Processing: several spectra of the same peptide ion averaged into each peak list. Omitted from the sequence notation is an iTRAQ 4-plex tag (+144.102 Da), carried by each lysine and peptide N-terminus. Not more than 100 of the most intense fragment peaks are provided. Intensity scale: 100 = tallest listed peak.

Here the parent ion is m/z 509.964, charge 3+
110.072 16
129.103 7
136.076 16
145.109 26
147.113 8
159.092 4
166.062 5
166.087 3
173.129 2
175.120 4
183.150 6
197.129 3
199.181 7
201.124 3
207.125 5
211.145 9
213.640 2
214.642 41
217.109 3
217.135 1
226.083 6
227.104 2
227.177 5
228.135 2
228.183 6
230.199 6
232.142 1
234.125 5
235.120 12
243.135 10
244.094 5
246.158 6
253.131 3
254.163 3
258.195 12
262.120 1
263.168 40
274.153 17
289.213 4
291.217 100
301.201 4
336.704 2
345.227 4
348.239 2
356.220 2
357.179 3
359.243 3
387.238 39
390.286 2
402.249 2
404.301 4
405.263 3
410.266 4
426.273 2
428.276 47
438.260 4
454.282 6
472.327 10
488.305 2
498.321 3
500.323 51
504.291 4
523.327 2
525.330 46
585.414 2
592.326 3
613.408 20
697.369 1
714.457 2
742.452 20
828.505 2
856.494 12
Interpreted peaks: immonium H (110.072), tag ion (145.109), LI-CO internal (199.181), PH-CO internal (207.125), y2++ (214.642), EN-H2O internal (226.083), LI internal (227.177), NF-CO internal (234.125), PH internal (235.120), LE internal (243.135), EN internal (244.094), a1 (246.158), NF internal (262.120), y3++ (263.168), b1 (274.153), y1 (291.217), y4++ (336.704), ILE internal (356.220), LEN internal (357.179), a2 (359.243), b2 (387.238), y2-H2O (410.266), y2 (428.276), a3 (472.327), b3 (500.323), parent-NH3+++ (504.291), y3 (525.330), a4 (585.414), b4 (613.408), a5 (714.457), b5 (742.452), a6 (828.505), b6 (856.494)
Proposed sequence: ELILENFPHK (prob. 99%)
Modifications: only the fixed ones
Backbone bonds with an ion: 9 of 9

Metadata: Organism of origin: Plasmodium falciparum. The fragmentation method was HCD.